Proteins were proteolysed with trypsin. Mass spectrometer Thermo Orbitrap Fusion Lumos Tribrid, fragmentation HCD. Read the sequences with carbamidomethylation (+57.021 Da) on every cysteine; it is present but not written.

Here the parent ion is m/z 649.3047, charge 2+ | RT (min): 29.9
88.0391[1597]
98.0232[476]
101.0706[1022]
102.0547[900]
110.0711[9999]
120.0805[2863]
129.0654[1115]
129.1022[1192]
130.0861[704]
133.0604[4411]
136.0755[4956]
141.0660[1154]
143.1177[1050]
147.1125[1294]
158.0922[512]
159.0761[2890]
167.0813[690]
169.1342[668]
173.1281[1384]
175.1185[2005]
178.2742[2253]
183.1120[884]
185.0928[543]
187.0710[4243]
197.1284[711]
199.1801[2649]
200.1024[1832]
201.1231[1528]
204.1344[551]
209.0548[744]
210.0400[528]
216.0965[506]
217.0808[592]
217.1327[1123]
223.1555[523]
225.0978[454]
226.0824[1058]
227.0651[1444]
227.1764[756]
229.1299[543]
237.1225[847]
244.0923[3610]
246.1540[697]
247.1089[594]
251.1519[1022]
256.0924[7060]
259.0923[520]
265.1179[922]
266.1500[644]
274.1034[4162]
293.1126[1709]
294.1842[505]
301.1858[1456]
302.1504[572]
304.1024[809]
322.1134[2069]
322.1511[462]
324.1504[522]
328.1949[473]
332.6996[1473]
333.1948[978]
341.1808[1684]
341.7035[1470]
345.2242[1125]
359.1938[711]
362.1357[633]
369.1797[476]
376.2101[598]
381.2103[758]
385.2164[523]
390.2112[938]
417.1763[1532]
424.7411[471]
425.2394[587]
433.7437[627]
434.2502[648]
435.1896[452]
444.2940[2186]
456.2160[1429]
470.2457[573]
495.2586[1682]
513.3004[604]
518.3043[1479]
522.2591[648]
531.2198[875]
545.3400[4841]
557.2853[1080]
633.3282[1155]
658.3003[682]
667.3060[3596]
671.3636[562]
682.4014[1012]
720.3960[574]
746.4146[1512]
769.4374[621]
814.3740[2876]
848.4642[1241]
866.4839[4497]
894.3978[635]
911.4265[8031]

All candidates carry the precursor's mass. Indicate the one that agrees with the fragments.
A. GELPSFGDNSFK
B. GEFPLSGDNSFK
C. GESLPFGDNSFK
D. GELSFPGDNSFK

Best fit: C
b and y ions that find a matching peak: 7 for A, 6 for B, 10 for C and 8 for D.

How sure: firm
Peak labels: 147.1125: y1, 294.1842: y2, 381.2103: y3, 495.2586: y4, 667.3060: y6, 814.3740: y7, 911.4265: y8, 456.2160: y8^2, 187.0710: b2, 274.1034: b3, 129.1022: y1-H2O, 130.0861: y1-NH3, 894.3978: y8-NH3, 256.0924: b3-H2O, 369.1797: b4-H2O, 159.0761: a2, 302.1504: internal PFG, 417.1763: internal PFGD, 531.2198: internal PFGDN, 88.0391: Imm-D, 102.0547: Imm-E, 120.0805: Imm-F